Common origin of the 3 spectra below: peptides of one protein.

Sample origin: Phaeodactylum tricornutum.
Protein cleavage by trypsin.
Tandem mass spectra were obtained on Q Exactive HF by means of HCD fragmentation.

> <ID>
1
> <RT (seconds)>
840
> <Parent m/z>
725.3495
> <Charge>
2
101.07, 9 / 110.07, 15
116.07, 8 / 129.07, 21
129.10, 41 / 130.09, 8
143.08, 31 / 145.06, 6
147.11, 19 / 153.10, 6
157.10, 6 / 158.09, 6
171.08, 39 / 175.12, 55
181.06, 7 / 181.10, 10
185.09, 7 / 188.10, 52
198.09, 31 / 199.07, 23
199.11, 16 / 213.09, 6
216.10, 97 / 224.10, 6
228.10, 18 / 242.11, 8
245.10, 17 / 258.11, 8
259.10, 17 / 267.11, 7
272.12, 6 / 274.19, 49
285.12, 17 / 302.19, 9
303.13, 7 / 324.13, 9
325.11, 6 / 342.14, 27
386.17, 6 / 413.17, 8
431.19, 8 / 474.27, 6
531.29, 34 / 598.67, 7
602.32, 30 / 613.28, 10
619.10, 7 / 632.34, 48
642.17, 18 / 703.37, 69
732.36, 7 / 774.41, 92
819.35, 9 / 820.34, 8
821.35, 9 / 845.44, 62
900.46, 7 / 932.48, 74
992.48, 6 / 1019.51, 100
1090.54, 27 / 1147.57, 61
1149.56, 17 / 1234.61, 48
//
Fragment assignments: 175.12 [y1] | 274.19 [y2] | 474.27 [y4] | 531.29 [y5] | 632.34 [y6] | 703.37 [y7] | 774.41 [y8] | 845.44 [y9] | 932.48 [y10] | 1019.51 [y11] | 1090.54 [y12] | 1147.57 [y13] | 1234.61 [y14] | 216.10 [b2] | 303.13 [b3] | 431.19 [b5] | 158.09 [y1-NH3] | 198.09 [b2-H2O] | 199.07 [b2-NH3] | 285.12 [b3-H2O] | 342.14 [b4-H2O] | 413.17 [b5-H2O] | 188.10 [a2] | 101.07 [internal-GA-CO] | 129.07 [internal-GA] | 143.08 [internal-AA] | 145.06 [internal-SG] | 258.11 [internal-GAE]
Assignment: NTSGASSAAATGAEVR
Posterior probability: 99%

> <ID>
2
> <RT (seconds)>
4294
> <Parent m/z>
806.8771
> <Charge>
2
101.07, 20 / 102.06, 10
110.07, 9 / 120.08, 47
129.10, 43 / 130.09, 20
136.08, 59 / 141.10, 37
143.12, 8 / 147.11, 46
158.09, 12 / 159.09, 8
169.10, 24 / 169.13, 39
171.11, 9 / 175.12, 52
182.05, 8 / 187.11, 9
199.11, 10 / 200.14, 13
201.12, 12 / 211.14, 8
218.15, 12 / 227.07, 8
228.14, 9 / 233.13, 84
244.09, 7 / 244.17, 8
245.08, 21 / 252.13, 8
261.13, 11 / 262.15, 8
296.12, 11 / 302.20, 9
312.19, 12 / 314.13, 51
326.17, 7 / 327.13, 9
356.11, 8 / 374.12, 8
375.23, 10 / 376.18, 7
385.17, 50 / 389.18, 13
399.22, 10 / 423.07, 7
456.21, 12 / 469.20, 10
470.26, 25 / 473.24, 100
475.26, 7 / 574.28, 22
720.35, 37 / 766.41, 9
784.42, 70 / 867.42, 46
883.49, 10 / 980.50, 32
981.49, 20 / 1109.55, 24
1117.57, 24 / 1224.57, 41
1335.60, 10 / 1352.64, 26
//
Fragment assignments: 175.12 [y1] | 262.15 [y2] | 375.23 [y3] | 720.35 [y6] | 867.42 [y7] | 980.50 [y8] | 1109.55 [y9] | 1224.57 [y10] | 1352.64 [y11] | 261.13 [b2] | 389.18 [b3] | 158.09 [y1-NH3] | 1335.60 [y11-NH3] | 233.13 [a2] | 101.07 [Q immonium] | 102.06 [E immonium] | 120.08 [F immonium]
Assignment: M(+15.99)LQDELFSEELSR
Posterior probability: 99%

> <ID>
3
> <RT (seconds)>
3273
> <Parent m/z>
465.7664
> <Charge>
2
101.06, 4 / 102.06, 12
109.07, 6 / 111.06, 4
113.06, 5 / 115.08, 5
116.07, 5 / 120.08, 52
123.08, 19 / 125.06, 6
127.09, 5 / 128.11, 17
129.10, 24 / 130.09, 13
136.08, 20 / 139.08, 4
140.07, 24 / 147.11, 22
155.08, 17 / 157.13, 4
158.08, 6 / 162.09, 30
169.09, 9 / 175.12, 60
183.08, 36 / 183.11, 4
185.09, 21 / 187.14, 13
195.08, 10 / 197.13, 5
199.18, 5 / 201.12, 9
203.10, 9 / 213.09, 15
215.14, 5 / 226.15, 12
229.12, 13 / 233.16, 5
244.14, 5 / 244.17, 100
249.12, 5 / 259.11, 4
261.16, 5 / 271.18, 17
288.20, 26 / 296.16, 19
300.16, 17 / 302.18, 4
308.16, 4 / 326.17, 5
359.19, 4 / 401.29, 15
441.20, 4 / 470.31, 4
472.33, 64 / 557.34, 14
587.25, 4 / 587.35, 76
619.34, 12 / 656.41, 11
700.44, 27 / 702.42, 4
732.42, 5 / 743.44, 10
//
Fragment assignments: 175.12 [y1] | 288.20 [y2] | 401.29 [y3] | 472.33 [y4] | 587.35 [y5] | 700.44 [y6] | 271.18 [y2-NH3] | 213.09 [b2-H2O] | 326.17 [b3-H2O] | 441.20 [b4-H2O] | 102.06 [a1] | 203.10 [a2] | 300.16 [internal-LDA]
Assignment: ETLDAILR
Posterior probability: 99%

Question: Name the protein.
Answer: CUE domain-containing protein (PTTT1_LOCUS3880, A0A8J9RYQ3).

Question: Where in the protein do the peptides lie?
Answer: ETLDAILR (23-30), MLQDELFSEELSR (143-155), NTSGASSAAATGAEVR (230-245).

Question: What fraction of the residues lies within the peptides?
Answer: Residues covered: 37; residues in the protein: 263; coverage: 14%.